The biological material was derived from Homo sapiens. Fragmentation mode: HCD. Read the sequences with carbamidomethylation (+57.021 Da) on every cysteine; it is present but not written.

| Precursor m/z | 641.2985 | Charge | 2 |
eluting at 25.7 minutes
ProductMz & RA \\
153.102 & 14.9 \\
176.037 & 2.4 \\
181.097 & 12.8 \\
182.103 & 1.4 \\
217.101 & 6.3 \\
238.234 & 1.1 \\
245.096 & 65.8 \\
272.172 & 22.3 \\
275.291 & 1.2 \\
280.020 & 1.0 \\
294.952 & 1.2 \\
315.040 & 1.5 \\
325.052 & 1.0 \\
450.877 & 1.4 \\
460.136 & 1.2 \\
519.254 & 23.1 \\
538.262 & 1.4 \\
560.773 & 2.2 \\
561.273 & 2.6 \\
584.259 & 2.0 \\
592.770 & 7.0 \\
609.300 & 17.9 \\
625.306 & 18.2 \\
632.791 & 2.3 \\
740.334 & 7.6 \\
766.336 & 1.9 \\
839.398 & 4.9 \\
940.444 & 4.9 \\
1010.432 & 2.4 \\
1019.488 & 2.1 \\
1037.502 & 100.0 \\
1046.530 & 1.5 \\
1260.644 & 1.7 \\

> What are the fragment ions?
272.17 y2 +PR, 625.31 y5 +SHE, 740.33 y6 +D, 839.40 y7 +V, 940.44 y8 +T, 1037.50 y9 +P, 519.25 y9 2+, 592.77 y10 2+ +M(+15.99), 245.10 b2 +PM(+15.99), 1010.43 b9, 1019.49 y9-H2O, 560.77 y10-CH4SO 2+, 584.26 y10-NH3 2+, 181.10 b2-CH4SO, 217.10 a2, 609.30 parent-CH4SO 2+, 632.79 parent-NH3 2+, 182.10 b2-CH4SO isotope, 561.27 y10-CH4SO 2+ isotope

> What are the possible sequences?
PM(+15.99)PTVDSHEPR - 0.99

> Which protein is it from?
Jupiter microtubule associated homolog 2 (JPT2, Q9H910), residues 156 to 166.

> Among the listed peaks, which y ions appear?
y2, y5, y6, y7, y8, y9 and y10.